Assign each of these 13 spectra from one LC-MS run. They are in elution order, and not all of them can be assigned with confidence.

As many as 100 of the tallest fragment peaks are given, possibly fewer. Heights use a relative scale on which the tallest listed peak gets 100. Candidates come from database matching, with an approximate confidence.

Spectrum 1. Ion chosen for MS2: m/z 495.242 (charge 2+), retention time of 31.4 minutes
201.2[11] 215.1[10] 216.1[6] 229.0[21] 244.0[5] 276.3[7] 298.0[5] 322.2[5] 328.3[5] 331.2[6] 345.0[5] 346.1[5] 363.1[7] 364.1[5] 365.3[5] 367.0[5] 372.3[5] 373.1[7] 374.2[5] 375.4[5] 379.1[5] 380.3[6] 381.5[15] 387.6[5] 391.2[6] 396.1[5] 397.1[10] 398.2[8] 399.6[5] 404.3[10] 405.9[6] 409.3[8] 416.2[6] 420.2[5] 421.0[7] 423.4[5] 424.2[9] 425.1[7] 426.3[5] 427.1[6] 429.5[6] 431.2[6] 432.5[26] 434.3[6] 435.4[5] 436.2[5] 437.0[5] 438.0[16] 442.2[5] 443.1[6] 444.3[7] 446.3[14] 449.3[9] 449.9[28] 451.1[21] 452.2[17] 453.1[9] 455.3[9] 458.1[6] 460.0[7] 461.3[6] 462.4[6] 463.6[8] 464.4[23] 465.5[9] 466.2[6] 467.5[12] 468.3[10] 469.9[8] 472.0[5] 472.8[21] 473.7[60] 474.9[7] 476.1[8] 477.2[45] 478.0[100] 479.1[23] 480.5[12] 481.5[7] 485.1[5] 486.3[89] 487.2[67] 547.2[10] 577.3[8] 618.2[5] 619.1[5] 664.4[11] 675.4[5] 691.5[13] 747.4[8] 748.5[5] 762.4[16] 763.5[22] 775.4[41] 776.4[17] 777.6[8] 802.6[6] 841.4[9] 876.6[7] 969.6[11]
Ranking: no confident match
Precursor neutral mass: 988.469 Da

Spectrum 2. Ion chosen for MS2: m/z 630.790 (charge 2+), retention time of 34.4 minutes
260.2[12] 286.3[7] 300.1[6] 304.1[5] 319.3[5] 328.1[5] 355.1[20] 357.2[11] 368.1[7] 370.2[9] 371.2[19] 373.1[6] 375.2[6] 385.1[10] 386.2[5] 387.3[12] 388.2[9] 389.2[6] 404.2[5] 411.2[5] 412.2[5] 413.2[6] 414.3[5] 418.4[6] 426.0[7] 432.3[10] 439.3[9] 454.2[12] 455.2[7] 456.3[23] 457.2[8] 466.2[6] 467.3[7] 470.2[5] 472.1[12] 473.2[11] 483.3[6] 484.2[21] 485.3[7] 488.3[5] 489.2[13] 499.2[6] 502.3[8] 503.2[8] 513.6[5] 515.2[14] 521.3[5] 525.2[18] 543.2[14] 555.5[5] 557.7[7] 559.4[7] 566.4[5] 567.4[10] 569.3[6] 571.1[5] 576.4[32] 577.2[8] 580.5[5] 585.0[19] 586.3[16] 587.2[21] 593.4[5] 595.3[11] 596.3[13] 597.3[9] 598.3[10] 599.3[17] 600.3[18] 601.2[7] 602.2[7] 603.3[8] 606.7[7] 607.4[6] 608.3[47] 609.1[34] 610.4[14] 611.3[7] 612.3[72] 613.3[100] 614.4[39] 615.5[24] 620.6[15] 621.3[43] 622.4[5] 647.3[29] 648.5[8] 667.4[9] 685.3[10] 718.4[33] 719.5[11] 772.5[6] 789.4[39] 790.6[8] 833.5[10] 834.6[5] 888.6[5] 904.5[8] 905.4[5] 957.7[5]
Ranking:
1) EDQVAAASNAER | almost certain
Precursor neutral mass: 1259.565 Da
Assigned peaks: 286.3 = y2-18; 304.1 = y2; 355.1 = b3-18; 357.2 = y3-18; 373.1 = b3; 375.2 = y3; 454.2 = b4-18; 489.2 = y4; 515.2 = a5; 525.2 = b5-18; 543.2 = b5; 576.4 = y5; 577.2 = y5 M+1; 596.3 = b6-18; 621.3 = precursor-18(2+); 647.3 = y6; 648.5 = y6 M+1; 667.4 = b7-18; 685.3 = b7; 718.4 = y7; 719.5 = y7 M+1; 789.4 = y8; 888.6 = y9

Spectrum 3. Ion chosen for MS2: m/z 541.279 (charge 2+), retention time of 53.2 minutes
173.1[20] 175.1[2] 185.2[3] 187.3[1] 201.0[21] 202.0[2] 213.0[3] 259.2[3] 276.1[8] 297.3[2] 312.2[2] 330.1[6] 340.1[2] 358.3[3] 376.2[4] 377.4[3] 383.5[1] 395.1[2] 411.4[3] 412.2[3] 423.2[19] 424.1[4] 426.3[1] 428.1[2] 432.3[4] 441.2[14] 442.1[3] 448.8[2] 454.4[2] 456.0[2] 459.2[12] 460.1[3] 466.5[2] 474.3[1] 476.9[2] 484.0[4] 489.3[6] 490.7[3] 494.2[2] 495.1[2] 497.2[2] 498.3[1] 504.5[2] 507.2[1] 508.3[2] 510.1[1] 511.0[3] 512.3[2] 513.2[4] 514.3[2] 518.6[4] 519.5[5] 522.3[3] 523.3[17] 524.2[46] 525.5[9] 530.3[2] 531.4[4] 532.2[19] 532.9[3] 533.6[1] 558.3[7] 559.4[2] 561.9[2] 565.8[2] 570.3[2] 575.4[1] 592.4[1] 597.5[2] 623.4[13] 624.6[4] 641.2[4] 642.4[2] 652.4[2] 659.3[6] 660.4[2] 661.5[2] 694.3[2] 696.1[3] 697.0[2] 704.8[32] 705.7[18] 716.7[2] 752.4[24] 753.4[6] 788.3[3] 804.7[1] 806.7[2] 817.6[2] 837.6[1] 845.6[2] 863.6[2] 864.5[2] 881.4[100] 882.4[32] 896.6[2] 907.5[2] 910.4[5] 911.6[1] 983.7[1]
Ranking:
1) TVEEVTFTR | almost certain
Precursor neutral mass: 1080.543 Da
Assigned peaks: 173.1 = a2; 201.0 = b2; 276.1 = y2; 330.1 = b3; 423.2 = y3; 424.1 = y3 M+1; 441.2 = b4-18 or y7(2+); 459.2 = b4; 460.1 = b4 M+1; 490.7 = y8(2+); 524.2 = y4; 532.2 = precursor-18(2+); 558.3 = b5; 559.4 = b5 M+1; 623.4 = y5; 624.6 = y5 M+1; 641.2 = b6-18; 642.4 = b6-18 M+1; 659.3 = b6; 660.4 = b6 M+1; 752.4 = y6; 753.4 = y6 M+1; 788.3 = b7-18; 881.4 = y7; 882.4 = y7 M+1

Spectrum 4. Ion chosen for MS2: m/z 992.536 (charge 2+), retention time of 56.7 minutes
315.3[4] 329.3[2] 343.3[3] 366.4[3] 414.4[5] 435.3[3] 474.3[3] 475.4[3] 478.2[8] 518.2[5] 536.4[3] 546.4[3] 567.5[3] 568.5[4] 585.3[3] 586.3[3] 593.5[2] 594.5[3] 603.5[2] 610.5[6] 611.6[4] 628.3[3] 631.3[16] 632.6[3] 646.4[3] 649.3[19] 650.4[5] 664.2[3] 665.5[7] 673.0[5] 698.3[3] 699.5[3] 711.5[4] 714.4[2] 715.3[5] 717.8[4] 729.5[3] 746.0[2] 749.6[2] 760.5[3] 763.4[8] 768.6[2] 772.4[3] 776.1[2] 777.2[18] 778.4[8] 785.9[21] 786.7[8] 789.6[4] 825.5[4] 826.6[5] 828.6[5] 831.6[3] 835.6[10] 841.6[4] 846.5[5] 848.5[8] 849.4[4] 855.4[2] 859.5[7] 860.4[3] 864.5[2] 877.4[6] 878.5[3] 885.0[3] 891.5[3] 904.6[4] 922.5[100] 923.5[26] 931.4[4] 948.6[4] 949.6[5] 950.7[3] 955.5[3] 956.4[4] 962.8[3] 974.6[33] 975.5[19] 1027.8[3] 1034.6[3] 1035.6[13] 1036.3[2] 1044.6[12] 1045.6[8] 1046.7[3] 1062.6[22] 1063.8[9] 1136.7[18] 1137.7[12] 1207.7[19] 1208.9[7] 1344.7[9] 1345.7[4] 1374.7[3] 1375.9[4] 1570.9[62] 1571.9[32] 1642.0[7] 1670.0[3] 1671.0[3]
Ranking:
1) NTVVPEHATLPGGTPAVAPR | almost certain
Precursor neutral mass: 1983.057 Da
Assigned peaks: 315.3 = b3; 343.3 = y3; 414.4 = b4; 610.5 = y6; 711.5 = y7; 760.5 = b7-17; 768.6 = y8; 777.2 = y16-18(2+) or b7; 785.9 = y16(2+); 825.5 = y9; 831.6 = b8-17; 835.6 = y17(2+); 848.5 = b8; 849.4 = b8 M+1; 885.0 = y18(2+); 904.6 = y10-18; 922.5 = y10; 923.5 = y10 M+1; 1034.6 = a10; 1035.6 = y11; 1044.6 = b10-18; 1045.6 = b10-18 M+1; 1062.6 = b10; 1063.8 = b10 M+1; 1136.7 = y12; 1137.7 = y12 M+1; 1207.7 = y13; 1208.9 = y13 M+1; 1344.7 = y14; 1345.7 = y14 M+1; 1374.7 = b14; 1375.9 = b14 M+1; 1570.9 = y16; 1571.9 = y16 M+1; 1670.0 = y17; 1671.0 = y17 M+1

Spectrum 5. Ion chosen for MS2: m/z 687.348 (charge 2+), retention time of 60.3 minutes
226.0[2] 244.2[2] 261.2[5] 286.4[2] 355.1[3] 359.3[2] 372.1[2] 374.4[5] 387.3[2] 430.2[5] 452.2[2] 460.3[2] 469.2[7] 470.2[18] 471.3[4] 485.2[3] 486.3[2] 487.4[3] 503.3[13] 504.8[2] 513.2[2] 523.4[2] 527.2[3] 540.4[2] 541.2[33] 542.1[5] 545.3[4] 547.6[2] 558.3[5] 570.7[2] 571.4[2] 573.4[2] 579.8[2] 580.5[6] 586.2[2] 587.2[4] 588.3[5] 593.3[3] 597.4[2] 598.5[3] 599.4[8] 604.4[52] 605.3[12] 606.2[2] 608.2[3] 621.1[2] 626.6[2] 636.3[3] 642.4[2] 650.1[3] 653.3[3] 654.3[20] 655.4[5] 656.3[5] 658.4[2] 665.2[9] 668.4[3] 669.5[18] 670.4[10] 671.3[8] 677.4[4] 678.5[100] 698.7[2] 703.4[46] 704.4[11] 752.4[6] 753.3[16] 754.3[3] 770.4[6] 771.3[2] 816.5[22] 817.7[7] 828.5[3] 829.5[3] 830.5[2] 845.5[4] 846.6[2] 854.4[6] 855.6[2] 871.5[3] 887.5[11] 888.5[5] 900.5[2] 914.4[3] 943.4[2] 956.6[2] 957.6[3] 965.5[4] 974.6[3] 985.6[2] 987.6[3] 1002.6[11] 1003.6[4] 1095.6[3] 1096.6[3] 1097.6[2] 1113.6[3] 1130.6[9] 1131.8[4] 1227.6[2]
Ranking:
1) QDQDALVTELNK | almost certain
Precursor neutral mass: 1372.681 Da
Assigned peaks: 226.0 = b2-18; 261.2 = y2; 355.1 = b3-17; 372.1 = b3; 469.2 = b4-18; 470.2 = b4-17; 471.3 = b4-17 M+1; 485.2 = y4-18; 503.3 = y4; 541.2 = b5-17; 542.1 = b5-17 M+1; 558.3 = b5; 604.4 = y5; 605.3 = y5 M+1; 653.3 = b6-18; 654.3 = b6-17; 655.4 = b6-17 M+1; 671.3 = b6; 678.5 = precursor-18(2+); 703.4 = y6; 704.4 = y6 M+1; 752.4 = b7-18; 753.3 = b7-17; 754.3 = b7-17 M+1; 770.4 = b7; 771.3 = b7 M+1; 816.5 = y7; 854.4 = b8-17; 855.6 = b8-17 M+1; 871.5 = b8; 887.5 = y8; 888.5 = y8 M+1; 1002.6 = y9; 1003.6 = y9 M+1; 1095.6 = b10-18; 1096.6 = b10-17; 1097.6 = b10-17 M+1; 1130.6 = y10

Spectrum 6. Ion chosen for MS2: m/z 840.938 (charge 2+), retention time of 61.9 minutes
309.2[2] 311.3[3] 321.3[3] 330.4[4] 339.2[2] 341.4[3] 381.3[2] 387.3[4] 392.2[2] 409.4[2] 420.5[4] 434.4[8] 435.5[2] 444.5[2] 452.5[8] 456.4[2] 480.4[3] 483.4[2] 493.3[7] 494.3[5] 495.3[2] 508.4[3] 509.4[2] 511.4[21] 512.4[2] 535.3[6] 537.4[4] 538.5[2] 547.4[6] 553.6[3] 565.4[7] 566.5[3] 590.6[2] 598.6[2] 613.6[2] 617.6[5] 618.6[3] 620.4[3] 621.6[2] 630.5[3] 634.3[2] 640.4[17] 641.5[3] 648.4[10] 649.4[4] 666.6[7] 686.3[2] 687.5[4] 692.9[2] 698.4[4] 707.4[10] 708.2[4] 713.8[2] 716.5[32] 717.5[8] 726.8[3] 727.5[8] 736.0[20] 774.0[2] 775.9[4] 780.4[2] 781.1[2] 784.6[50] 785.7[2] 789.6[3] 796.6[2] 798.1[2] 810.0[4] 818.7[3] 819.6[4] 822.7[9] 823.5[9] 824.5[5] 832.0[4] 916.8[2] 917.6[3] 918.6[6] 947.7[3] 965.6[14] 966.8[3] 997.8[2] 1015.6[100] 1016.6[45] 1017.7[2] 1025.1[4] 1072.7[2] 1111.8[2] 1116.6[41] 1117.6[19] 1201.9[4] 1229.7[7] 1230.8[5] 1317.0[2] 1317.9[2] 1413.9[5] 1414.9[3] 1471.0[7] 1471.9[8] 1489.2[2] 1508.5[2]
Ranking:
1) LPGPSLTPSDVHAYAR | almost certain
Precursor neutral mass: 1679.861 Da
Assigned peaks: 392.2 = y3-17; 409.4 = y3; 434.4 = b5-18; 435.5 = b5-18 M+1; 452.5 = b5; 480.4 = y4; 508.4 = y9(2+); 537.4 = a6; 547.4 = b6-18; 565.4 = b6; 566.5 = b6 M+1; 648.4 = b7-18; 649.4 = b7-18 M+1; 707.4 = y13(2+); 716.5 = y6; 717.5 = y6 M+1; 736.0 = y14(2+); 784.6 = y15(2+); 832.0 = precursor-18(2+); 918.6 = y8; 965.6 = b10; 1015.6 = y9; 1016.6 = y9 M+1; 1116.6 = y10; 1117.6 = y10 M+1; 1201.9 = b12; 1229.7 = y11; 1230.8 = y11 M+1

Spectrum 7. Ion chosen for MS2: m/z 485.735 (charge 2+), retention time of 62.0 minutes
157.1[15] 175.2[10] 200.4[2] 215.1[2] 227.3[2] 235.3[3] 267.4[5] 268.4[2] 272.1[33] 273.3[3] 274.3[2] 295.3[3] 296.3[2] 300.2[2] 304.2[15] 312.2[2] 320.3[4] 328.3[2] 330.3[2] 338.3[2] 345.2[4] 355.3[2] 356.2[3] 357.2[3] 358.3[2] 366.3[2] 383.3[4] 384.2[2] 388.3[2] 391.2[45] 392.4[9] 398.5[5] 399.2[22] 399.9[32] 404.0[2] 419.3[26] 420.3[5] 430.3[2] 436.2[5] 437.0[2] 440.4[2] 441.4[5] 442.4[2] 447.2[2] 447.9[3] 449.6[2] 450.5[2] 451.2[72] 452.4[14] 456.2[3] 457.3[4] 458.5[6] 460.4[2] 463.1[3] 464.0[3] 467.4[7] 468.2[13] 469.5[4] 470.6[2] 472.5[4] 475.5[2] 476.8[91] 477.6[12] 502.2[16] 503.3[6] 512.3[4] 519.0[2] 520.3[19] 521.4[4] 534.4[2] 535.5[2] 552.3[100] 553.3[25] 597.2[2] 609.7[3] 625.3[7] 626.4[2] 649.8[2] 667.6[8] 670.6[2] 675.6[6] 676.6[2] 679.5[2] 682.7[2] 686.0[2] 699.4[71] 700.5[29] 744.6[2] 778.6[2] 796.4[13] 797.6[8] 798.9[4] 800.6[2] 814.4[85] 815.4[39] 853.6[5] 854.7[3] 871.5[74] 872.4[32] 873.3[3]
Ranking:
1) VGDFTFER | almost certain
Precursor neutral mass: 969.455 Da
Assigned peaks: 157.1 = b2; 175.2 = y1; 272.1 = b3; 304.2 = y2; 419.3 = b4; 420.3 = b4 M+1; 451.2 = y3; 452.4 = y3 M+1; 476.8 = precursor-18(2+); 502.2 = b5-18; 503.3 = b5-18 M+1; 520.3 = b5; 521.4 = b5 M+1; 534.4 = y4-18; 552.3 = y4; 553.3 = y4 M+1; 699.4 = y5; 700.5 = y5 M+1; 796.4 = b7; 814.4 = y6; 815.4 = y6 M+1; 871.5 = y7; 872.4 = y7 M+1

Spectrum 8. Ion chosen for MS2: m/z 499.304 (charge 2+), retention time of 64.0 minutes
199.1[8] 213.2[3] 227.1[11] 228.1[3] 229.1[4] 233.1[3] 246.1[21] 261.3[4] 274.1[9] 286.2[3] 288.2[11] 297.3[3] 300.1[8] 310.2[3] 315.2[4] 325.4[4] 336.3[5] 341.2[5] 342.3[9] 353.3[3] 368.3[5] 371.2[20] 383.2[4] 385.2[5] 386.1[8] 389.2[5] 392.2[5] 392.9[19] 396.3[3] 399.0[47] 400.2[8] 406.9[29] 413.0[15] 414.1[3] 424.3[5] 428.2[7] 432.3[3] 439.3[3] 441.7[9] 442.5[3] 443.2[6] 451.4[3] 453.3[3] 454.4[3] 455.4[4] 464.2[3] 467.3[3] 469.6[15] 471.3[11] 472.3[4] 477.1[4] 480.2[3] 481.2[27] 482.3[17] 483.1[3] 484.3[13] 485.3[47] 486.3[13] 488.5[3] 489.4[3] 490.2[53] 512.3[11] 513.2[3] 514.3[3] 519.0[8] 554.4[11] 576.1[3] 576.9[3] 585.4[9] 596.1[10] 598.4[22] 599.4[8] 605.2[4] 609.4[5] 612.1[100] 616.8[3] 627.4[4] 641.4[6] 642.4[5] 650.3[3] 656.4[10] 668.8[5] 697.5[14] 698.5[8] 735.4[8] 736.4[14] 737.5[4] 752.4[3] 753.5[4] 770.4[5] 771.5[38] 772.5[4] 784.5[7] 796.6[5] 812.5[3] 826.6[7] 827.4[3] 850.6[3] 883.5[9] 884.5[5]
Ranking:
1) LLDATLPVR | almost certain
Precursor neutral mass: 996.593 Da
Assigned peaks: 199.1 = a2; 227.1 = b2; 274.1 = y2; 342.3 = b3; 371.2 = y3; 484.3 = y4; 490.2 = precursor-18(2+); 514.3 = b5; 585.4 = y5; 609.4 = b6-18; 627.4 = b6; 656.4 = y6; 771.5 = y7; 772.5 = y7 M+1

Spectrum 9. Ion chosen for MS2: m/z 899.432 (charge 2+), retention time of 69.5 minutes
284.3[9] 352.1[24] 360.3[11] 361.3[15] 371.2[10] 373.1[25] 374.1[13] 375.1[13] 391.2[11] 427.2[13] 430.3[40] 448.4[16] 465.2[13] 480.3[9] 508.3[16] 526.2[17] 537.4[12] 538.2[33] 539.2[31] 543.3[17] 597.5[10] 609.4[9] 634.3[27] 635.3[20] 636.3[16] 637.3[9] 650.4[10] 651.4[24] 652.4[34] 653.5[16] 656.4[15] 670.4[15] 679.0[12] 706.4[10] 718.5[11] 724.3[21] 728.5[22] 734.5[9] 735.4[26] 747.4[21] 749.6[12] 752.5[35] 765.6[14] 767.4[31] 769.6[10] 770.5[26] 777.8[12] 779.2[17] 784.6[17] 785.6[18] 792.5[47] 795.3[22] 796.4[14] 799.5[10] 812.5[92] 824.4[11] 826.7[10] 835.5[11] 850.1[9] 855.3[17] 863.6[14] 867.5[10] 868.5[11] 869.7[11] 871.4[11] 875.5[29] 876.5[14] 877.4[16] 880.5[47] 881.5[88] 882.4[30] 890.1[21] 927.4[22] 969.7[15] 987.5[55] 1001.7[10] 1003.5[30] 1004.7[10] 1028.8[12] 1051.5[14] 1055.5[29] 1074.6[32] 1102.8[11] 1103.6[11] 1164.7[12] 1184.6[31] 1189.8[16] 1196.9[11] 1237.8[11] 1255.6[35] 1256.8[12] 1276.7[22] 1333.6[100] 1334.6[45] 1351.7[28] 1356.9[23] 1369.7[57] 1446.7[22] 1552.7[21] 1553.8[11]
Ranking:
1) VDHIGSDAQQLWSDAR | almost certain
Precursor neutral mass: 1796.849 Da
Assigned peaks: 352.1 = b3; 361.3 = y3; 430.3 = y4-18; 465.2 = b4; 538.2 = y9(2+); 609.4 = b6; 634.3 = y5; 706.4 = b7-18; 724.3 = b7; 747.4 = y6; 792.5 = y14(2+); 795.3 = b8; 796.4 = b8 M+1; 812.5 = b15(2+); 850.1 = y15(2+); 875.5 = y7; 876.5 = y7 M+1; 1003.5 = y8; 1004.7 = y8 M+1; 1051.5 = b10; 1074.6 = y9; 1164.7 = b11; 1276.7 = y11; 1333.6 = y12; 1334.6 = y12 M+1; 1446.7 = y13; 1552.7 = b14; 1553.8 = b14 M+1

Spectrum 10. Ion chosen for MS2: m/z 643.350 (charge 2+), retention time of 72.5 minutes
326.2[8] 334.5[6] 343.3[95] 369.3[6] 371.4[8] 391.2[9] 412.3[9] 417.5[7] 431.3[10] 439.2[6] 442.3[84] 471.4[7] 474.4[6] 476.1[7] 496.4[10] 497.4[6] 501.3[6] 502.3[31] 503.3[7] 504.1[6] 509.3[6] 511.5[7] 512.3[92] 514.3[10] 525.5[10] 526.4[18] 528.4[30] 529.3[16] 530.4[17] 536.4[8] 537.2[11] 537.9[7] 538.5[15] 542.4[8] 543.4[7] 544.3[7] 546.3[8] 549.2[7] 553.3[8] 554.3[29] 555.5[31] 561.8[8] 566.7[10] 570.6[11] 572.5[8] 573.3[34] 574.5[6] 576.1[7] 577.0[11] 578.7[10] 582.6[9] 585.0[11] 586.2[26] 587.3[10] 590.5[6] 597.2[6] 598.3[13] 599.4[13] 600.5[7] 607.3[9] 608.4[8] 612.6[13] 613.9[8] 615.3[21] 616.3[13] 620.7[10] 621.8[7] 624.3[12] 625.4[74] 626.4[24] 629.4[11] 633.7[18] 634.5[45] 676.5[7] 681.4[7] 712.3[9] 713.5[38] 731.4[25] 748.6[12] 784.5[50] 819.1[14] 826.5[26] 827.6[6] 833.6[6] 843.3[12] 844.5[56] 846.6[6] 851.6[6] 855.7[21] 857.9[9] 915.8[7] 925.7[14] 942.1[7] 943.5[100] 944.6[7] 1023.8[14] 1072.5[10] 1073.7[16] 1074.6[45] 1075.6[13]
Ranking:
1) FDPAAAASLVPAR | almost certain
Precursor neutral mass: 1284.685 Da
Assigned peaks: 343.3 = y3; 431.3 = b4; 442.3 = y4; 502.3 = b5; 503.3 = b5 M+1; 512.3 = y11(2+); 555.5 = y5; 573.3 = b6; 574.5 = b6 M+1; 634.5 = precursor-18(2+); 713.5 = y7; 731.4 = b8; 784.5 = y8; 826.5 = b9-18; 827.6 = b9-18 M+1; 844.5 = b9; 943.5 = b10; 944.6 = b10 M+1; 1023.8 = y11

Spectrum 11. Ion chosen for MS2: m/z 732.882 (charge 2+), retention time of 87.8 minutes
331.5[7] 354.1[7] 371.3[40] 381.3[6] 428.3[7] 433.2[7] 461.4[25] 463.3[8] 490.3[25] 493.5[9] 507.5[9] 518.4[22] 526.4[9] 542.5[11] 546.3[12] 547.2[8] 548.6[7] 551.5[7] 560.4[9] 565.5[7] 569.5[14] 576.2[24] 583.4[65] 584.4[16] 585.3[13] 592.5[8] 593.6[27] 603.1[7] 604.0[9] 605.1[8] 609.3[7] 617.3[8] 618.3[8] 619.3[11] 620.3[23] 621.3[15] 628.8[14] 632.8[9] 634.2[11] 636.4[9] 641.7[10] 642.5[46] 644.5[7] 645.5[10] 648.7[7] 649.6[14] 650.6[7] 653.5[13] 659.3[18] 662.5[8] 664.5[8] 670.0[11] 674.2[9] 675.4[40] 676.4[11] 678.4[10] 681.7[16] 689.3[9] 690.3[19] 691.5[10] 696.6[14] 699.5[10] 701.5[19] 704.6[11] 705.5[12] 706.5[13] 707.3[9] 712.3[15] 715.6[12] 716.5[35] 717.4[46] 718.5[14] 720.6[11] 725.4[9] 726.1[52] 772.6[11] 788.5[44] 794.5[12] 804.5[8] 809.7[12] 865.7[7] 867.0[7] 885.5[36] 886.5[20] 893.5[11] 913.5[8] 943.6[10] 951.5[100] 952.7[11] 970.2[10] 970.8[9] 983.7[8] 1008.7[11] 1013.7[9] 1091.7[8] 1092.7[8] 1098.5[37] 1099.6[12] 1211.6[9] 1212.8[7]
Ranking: none found
Precursor neutral mass: 1463.749 Da

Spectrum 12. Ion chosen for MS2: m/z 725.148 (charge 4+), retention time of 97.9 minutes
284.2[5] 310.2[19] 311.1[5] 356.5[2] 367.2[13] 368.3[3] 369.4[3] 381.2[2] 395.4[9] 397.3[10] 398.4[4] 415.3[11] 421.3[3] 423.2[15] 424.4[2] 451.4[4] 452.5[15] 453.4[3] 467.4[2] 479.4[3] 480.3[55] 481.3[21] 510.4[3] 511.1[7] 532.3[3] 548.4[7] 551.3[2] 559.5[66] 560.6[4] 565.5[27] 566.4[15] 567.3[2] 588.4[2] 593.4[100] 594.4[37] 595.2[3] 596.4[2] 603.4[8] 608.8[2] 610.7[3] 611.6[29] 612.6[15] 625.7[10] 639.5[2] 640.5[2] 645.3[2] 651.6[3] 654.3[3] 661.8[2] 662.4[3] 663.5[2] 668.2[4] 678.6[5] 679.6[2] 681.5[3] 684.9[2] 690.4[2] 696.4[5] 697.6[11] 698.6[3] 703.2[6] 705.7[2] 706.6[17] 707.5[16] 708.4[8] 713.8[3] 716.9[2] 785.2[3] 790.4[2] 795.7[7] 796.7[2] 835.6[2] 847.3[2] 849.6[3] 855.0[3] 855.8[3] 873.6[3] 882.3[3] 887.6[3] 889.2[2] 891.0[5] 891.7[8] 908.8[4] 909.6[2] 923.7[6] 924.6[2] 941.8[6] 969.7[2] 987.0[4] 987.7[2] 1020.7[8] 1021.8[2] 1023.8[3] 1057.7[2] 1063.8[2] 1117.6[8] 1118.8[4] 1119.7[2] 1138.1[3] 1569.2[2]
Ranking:
1) LVLATLLALDNPNFDVAPPPEPQVPEK | highly likely
Precursor neutral mass: 2896.563 Da
Assigned peaks: 397.3 = b4; 480.3 = b5-18; 481.3 = b5-18 M+1; 559.5 = y10(2+); 593.4 = b6-18; 594.4 = b6-18 M+1; 611.6 = b6; 612.6 = b6 M+1; 697.6 = y6; 698.6 = y6 M+1; 706.6 = b7-18; 795.7 = b8; 796.7 = b8 M+1; 908.8 = b9; 909.6 = b9 M+1; 923.7 = y8; 924.6 = y8 M+1; 1020.7 = y9; 1021.8 = y9 M+1; 1023.8 = b10; 1117.6 = y10; 1118.8 = y10 M+1

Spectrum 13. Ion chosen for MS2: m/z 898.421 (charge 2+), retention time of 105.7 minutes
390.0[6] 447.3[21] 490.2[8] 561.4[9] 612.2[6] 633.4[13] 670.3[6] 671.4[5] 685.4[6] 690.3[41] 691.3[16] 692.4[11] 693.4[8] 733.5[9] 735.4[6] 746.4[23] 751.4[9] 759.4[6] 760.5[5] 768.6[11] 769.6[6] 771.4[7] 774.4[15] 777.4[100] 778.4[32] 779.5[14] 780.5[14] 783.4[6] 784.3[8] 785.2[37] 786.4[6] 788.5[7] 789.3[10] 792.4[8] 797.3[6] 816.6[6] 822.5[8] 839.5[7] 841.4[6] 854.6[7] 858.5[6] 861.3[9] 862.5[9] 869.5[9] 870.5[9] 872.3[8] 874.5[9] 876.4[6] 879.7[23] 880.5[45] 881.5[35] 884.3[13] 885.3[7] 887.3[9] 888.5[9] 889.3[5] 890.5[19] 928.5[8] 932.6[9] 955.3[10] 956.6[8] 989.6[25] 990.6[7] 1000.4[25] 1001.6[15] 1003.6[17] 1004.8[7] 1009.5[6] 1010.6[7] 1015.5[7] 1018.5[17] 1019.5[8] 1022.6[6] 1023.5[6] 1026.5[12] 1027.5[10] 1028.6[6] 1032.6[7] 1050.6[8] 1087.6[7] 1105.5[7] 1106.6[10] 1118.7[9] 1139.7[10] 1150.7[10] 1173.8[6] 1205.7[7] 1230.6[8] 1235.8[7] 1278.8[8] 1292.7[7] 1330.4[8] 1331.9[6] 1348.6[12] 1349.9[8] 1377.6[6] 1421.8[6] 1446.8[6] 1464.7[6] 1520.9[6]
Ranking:
1) AFITASSEGWGQADVTR | highly likely
Precursor neutral mass: 1794.827 Da
Assigned peaks: 490.2 = y4; 561.4 = y5; 746.4 = y7; 789.3 = b8-18 or y15(2+); 932.6 = y8; 989.6 = y9; 990.6 = y9 M+1; 1032.6 = b10-18; 1050.6 = b10; 1118.7 = y10; 1205.7 = y11; 1292.7 = y12; 1421.8 = b14; 1446.8 = y14-18; 1464.7 = y14

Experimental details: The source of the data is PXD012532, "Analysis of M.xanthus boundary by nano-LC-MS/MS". The sample analysed here came from Myxococcus xanthus DK 1622. Proteomics of Myxococcus xanthus colony boundaries formed between wild-type DK1622 and the incompatible immunity mutant ΔMXAN_0049 on agar plates. Cells from the boundary zone are compared with cells from non-boundary interaction zones (DK1622 against DK1622 and ΔMXAN_0049 against ΔMXAN_0049), with three biological replicates each. Experimental condition: strain: DK1622; material: colony cells from interaction zone; medium: CTT agar (1.5%); pairing: wild type with wild type (non-boundary); genotype: wild type. Digest: trypsin. Which instrument and fragmentation? LTQ Orbitrap Velos and CID. The fragment scans are low resolution (about ±0.5 m/z).